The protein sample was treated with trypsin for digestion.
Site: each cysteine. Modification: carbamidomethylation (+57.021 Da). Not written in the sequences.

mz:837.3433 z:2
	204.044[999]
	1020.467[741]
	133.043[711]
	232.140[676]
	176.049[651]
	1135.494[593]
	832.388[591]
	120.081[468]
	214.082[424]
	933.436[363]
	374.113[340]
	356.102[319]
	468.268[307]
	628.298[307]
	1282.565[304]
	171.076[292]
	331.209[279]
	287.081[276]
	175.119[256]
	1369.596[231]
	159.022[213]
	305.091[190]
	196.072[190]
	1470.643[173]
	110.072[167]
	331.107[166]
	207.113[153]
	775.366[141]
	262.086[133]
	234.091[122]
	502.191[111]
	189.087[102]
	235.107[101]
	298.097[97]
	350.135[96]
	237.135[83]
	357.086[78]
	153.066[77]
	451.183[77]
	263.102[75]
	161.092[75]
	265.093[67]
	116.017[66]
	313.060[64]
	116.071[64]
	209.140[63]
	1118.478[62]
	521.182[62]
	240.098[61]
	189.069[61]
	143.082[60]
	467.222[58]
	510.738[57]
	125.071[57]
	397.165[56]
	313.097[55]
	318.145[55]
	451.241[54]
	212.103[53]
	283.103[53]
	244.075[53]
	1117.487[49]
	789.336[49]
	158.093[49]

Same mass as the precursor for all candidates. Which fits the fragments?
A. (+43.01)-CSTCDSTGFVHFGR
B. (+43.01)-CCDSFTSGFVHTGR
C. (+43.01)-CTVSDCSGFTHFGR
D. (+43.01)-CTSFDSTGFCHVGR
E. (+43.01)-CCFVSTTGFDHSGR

Answer D: (+43.01)-CTSFDSTGFCHVGR.

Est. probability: 90%
Peak labels: 110.07 imm(H), 120.08 imm(F), 133.04 imm(C(cam)), 158.09 y1-NH3+, 161.09 internal TS-CO, 171.08 internal TS-H2O, 175.12 y1+, 176.05 a1+, 189.09 internal TS, 204.04 b1+, 207.11 internal SF-CO, 209.14 internal HV-CO, 232.14 y2+, 235.11 internal SF, 237.14 internal HV, 263.10 internal FD, 287.08 b2-H2O+, 298.10 internal CH, 305.09 b2+, 331.21 y3+, 350.14 internal SFD, 374.11 b3-H2O+, 397.17 internal CHV, 451.18 internal TSFD, 451.24 y4-NH3+, 467.22 y8++, 468.27 y4+, 510.74 y9++, 521.18 b4-H2O+, 628.30 y5+, 775.37 y6+, 832.39 y7+, 933.44 y8+, 1020.47 y9+, 1117.49 y10-H2O+, 1118.48 y10-NH3+, 1135.49 y10+, 1282.57 y11+, 1369.60 y12+, 1470.64 y13+